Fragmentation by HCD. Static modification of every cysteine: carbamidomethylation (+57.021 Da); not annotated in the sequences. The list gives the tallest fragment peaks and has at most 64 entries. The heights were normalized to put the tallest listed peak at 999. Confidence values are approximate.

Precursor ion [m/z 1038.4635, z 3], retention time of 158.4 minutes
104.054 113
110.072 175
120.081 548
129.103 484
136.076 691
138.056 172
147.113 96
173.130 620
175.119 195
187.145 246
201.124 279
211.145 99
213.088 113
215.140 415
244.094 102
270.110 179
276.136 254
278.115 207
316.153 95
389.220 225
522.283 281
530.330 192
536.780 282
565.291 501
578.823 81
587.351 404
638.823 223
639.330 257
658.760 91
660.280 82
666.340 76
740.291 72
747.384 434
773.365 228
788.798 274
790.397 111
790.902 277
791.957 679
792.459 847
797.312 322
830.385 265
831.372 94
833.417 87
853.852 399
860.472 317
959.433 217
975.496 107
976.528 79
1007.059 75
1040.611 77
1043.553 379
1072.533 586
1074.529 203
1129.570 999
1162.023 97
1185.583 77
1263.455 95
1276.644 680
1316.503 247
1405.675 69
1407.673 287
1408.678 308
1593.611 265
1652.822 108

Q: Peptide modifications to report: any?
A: None to report.

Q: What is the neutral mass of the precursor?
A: The value is 3112.369 Da, the product of (m/z − 1.00728) and 3.

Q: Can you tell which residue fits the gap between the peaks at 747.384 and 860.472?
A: The spacing comes out at 113.088. That corresponds to leucine or isoleucine (L/I), residue mass 113.084.

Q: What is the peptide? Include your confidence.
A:
1. SLDQTDMHGDSEYNIMFGPDICGPGTKK	99%

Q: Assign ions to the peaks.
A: imm M 104.054, imm H 110.072, imm F 120.081, y1-H2O 129.103, imm Y 136.076, y1 147.113, a2 173.130, b2 201.124, int PD 213.088, int DQ 244.094, int GPD 270.110, int YN 278.115, b3 316.153, y5 530.330, y10(2+) 536.780, y11(2+) 565.291, y6 587.351, y12(2+) 638.823, y12(2+) M+1 639.330, b12(2+) 658.760, b6 660.280, b13(2+) 740.291, y7 747.384, b14-NH3(2+) 788.798, b14(2+) 797.312, b15(2+) 853.852, y8 860.472, y9 975.496, y10 1072.533, y11 1129.570, y21(2+) 1162.023, y12 1276.644, b12 1316.503, y13 1407.673, y13 M+1 1408.678, b14 1593.611

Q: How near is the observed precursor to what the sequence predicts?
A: The calculated m/z equals 1038.4598; accordingly, the error equals +3.5 ppm.